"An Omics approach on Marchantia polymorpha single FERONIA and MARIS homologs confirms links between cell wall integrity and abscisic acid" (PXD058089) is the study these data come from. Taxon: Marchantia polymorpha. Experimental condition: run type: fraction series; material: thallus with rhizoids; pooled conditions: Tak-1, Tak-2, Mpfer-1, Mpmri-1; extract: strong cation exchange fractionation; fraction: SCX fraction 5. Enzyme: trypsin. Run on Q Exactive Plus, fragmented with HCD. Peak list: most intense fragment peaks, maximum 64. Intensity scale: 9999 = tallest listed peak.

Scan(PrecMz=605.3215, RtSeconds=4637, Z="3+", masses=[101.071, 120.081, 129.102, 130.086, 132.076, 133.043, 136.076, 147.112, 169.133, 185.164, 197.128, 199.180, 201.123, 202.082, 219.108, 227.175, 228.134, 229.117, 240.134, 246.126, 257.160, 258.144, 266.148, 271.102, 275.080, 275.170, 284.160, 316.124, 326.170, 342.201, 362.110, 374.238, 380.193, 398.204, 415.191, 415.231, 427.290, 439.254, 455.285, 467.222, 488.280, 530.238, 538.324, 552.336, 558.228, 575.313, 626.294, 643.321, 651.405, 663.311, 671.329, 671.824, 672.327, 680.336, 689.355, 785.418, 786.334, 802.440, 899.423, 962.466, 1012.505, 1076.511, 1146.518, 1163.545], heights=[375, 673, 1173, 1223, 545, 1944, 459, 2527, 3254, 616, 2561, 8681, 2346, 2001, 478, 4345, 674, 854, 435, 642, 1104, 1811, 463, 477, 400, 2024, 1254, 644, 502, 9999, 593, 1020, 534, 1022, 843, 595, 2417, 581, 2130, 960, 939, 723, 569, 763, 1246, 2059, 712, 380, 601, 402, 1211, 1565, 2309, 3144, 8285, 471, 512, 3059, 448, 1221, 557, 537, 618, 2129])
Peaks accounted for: y1 147.112, y2 275.170, y3 374.238, y4 488.280, y5 575.313, y6 689.355, y7 802.440, y8 962.466, y9 1076.511, y10 1163.545, y12 2+ 680.336, b2 227.175, b3 342.201, b4 455.285, b5 552.336, b6 651.405, b9 1012.505, y1-H2O 129.102, y1-NH3 130.086, y2-H2O 257.160, y2-NH3 258.144, y6-NH3 672.327, y7-NH3 785.418, y10-NH3 1146.518, y12-H2O 2+ 671.329, y12-NH3 2+ 671.824, a2 199.180, a4 427.290, int(PV-CO) 169.133, int(PV) 197.128, int(ID-CO) 201.123, int(SN) 202.082, int(IN) 228.134, int(ID) 229.117, int(PVS-H2O) 266.148, int(NC[Carbamidomethyl]) 275.080, int(PVS) 284.160, int(NSN) 316.124, int(DIP) 326.170, int(SNC[Carbamidomethyl]) 362.110, int(PVSN) 398.204, int(NSNV) 415.191, int(IDIP) 439.254, int(PVSNC[Carbamidomethyl]) 558.228, Q immonium 101.071, C(cam) immonium 133.043
Best hit: LIDIPVSNC[Carbamidomethyl]INSNVQK
Confidence: confident, 99%
Competing matches: none in contention
Calculated monoisotopic mass: 1812.9404 Da; Mass error: +1.3 ppm; Intensity explained: 90%; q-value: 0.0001; Order taken from the database: none